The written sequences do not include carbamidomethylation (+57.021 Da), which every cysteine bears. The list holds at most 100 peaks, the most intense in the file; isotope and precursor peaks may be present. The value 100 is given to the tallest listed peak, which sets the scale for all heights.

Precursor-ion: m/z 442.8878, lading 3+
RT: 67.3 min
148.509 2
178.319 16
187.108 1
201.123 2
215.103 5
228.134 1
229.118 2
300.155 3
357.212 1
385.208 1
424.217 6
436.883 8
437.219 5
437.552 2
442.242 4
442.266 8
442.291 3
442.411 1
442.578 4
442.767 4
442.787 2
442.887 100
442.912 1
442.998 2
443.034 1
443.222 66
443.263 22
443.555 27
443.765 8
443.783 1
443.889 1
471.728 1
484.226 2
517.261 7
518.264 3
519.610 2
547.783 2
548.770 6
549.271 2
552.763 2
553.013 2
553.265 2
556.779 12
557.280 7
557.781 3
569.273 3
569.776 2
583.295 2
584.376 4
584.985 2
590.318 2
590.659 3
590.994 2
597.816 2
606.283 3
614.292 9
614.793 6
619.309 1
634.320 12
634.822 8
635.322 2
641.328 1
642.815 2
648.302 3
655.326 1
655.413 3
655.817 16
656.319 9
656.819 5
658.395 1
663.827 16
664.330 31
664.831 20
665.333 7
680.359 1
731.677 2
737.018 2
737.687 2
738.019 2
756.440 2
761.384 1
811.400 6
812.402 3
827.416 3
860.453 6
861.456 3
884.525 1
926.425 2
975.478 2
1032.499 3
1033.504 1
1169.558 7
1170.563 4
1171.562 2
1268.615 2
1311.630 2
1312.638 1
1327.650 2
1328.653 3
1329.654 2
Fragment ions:
484.226	y4
583.295	y5 +V
827.416	y7 +MI
471.728	y8 2+ +D
556.779	y10 2+ +GI
614.292	y11 2+ +D
680.359	z6
811.400	z7 +M
926.425	z8 +D
548.770	z10 2+ +GI
606.283	z11 2+ +D
215.103	b2 +VD
385.208	b4 +GI
517.261	c5
761.384	c7 +MI
860.453	c8 +V
975.478	c9 +D
1032.499	c10 +G
1169.558	c11 +H
812.402	z7+H
187.108	a2
357.212	a4
436.883	prec-H2O 3+
442.887	prec 3+
663.827	prec 2+
201.123	internal ID-CO
229.118	internal ID
437.219	prec-H2O 3+ isotope
437.552	prec-H2O 3+ 2nd isotope
518.264	c5 isotope
549.271	z10 2+ isotope
557.280	y10 2+ isotope
557.781	y10 2+ 2nd isotope
614.793	y11 2+ isotope
861.456	c8 isotope
1033.504	c10 isotope
1170.563	c11 isotope
1171.562	c11 2nd isotope
Possible sequences: {"VDGIDMIVDGHR": 0.99}
Modifications: none
Calculated monoisotopic mass: 1325.6398 Da
Bonds covered: 10 of 11

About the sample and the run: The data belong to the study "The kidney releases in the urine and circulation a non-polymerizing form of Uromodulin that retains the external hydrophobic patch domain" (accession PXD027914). Sample details: organism: Homo sapiens; method: Orbitrap Fusion Lumos, trypsin digest, EThcD. enzyme=trypsin. Which fragmentation method? EThcD.